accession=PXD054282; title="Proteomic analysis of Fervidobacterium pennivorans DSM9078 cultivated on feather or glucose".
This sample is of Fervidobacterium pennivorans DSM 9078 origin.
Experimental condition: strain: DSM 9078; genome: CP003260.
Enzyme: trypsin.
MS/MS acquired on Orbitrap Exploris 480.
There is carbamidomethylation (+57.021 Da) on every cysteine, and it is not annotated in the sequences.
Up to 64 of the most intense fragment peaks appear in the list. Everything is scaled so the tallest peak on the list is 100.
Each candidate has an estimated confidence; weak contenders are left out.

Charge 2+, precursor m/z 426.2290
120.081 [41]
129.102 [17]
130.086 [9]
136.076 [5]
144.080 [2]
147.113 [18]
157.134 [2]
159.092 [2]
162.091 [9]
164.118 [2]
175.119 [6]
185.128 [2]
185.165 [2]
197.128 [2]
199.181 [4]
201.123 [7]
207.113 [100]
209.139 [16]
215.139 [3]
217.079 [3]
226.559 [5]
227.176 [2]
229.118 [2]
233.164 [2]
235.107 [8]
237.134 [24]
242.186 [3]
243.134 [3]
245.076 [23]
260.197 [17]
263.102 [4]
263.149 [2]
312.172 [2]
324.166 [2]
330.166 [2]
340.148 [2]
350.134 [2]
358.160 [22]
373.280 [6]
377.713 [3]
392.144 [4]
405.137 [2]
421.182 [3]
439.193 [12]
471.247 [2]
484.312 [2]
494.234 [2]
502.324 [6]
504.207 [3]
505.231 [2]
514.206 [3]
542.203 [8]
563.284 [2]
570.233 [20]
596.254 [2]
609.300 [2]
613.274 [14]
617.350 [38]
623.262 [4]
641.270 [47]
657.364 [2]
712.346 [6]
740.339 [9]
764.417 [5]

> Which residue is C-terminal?
Residue: lysine (K).

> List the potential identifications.
- SFDELLK	99%

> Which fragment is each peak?
y1 147.113, y2 260.197, y3 373.280, y4 502.324, y5 617.350, y6 764.417, b2 235.107, b3 350.134, y1-H2O 129.102, y1-NH3 130.086, y2-H2O 242.186, y4-H2O 484.312, a2 207.113, int LL-CO 199.181, int EL-CO 215.139, int LL 227.176, int EL 243.134, int DE 245.076, int FD 263.102, int DEL-H2O 340.148, int DEL 358.160, int FDE 392.144, int DELL 471.247, int FDEL 505.231, immonium F 120.081